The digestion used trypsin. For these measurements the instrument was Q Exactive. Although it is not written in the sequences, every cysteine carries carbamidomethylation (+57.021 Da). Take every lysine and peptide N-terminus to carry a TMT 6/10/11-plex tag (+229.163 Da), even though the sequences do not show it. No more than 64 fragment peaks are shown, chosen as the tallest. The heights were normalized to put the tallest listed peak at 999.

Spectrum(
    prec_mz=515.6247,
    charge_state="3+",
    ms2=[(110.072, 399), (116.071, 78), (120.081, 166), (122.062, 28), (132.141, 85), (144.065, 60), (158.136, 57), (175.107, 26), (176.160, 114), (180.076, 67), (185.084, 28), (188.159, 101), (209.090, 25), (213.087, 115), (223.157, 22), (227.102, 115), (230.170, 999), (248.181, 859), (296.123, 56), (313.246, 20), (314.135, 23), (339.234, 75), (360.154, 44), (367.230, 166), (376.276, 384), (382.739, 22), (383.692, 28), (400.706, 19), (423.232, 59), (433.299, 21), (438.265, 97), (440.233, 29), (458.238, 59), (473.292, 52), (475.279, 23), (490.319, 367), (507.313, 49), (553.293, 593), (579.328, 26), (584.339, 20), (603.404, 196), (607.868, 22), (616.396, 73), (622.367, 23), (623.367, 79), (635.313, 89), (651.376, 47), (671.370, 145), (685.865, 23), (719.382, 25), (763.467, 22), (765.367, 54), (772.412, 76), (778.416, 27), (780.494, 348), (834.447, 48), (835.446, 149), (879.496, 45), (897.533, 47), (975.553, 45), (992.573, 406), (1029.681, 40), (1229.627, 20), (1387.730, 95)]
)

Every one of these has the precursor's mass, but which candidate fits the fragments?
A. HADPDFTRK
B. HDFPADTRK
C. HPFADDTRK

A
Matching the b and y ions to the spectrum gives 7 for A, 2 for B and 2 for C.

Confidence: 0.95
Ion assignments: intact tag = 230.170 | b3 = 553.293 | y6 = 992.573 | imm H = 110.072 | y1 = 376.276 | y4 = 780.494 | imm F = 120.081 | b1 = 367.230 | b2 = 438.265 | a1 = 339.234 | y3-NH3 = 616.396 | b5 = 765.367 | y6-NH3 = 975.553 | int. PDF = 360.154 | y4-NH3 = 763.467